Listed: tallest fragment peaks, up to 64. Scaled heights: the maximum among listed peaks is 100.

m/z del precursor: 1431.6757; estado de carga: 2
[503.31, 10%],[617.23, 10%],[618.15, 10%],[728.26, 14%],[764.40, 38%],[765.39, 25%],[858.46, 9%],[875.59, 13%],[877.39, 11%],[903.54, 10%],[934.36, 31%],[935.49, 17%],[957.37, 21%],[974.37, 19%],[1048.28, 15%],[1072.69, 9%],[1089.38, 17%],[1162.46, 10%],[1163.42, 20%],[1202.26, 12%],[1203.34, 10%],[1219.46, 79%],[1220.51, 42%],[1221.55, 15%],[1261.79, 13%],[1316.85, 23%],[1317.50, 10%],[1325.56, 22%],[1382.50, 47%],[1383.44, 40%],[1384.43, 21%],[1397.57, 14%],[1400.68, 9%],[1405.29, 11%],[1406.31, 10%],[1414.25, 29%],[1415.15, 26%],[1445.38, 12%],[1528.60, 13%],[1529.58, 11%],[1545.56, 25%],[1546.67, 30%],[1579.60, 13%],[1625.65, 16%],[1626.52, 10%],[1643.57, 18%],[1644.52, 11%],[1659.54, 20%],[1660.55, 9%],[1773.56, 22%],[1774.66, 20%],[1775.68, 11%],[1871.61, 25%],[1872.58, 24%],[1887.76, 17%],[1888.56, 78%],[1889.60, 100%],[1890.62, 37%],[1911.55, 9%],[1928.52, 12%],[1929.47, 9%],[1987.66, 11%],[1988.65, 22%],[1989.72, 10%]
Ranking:
  LVQANSDFVN[+0.9840]NNYYGNNGIFNEVQK [40%]
  LVQANSDFVN[+0.9840]NNYYGNNGLFNEVQK [40%]
  LVQANSDFVNN[+0.9840]NYYGNNGIFNEVQK [10%]
  LVQANSDFVNNN[+0.9840]YYGNNGIFNEVQK [5%]
Measured neutral mass: 2861.337 Da
Matched peaks (first sequence):
y4: 503.31
y5: 617.23
y6: 764.40
y7: 877.39
y8: 934.36
y9: 1048.28
y10: 1162.46
y11: 1219.46
y12: 1382.50
y13: 1545.56
y14: 1659.54
y15: 1773.56
y16: 1888.56
y17: 1987.66
y23^2: 1325.56
b7: 728.26
b9: 974.37
b10: 1089.38
b12: 1317.50
b14: 1643.57
b17: 1928.52
y13-17: 1528.60
y16-17: 1871.61
b9-17: 957.37
b14-18: 1625.65
b17-17: 1911.55
y8 13C: 935.49
y11 13C: 1220.51
y12 13C: 1383.44
y13-17 13C: 1529.58
b14 13C: 1644.52
y14 13C: 1660.55
y15 13C: 1774.66
y16-17 13C: 1872.58
y16 13C: 1889.60
b17 13C: 1929.47

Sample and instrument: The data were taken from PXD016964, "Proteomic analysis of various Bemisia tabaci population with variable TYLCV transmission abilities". The sample is from Bemisia tabaci. The sample: material: whole adult insects; medium: cotton seedlings. The peptides come from proteins digested with trypsin. Instrument = LTQ Orbitrap Velos. Expect fragment mass errors of up to 0.5 m/z.